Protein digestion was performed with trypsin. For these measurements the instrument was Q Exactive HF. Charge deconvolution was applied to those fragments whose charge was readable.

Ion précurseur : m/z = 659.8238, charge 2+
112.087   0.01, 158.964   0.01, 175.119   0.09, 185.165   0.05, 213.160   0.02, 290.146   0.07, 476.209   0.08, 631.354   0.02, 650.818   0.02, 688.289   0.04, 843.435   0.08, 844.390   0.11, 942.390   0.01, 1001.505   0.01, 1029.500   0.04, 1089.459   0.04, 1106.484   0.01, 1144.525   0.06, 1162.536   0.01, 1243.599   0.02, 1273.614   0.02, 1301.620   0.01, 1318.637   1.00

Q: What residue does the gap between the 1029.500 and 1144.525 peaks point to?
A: For a gap of 115.025, the match is aspartate (D), with residue mass 115.027.

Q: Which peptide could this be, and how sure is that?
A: {"IVFDRPDGEDR": "99%"}

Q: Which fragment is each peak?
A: 175.119 is y1; 290.146 is y2; 476.209 is y4; 688.289 is y6; 844.390 is y7; 1106.484 is y9; 213.160 is b2; 631.354 is b5; 843.435 is b7; 1029.500 is b9; 1144.525 is b10; 942.390 is y8-NH3; 1089.459 is y9-NH3; 185.165 is a2; 1001.505 is a9; 650.818 is precursor-H2O++; 1318.637 is precursor; 112.087 is immonium R-NH3

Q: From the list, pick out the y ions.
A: y1, y2, y4, y6, y7 and y9.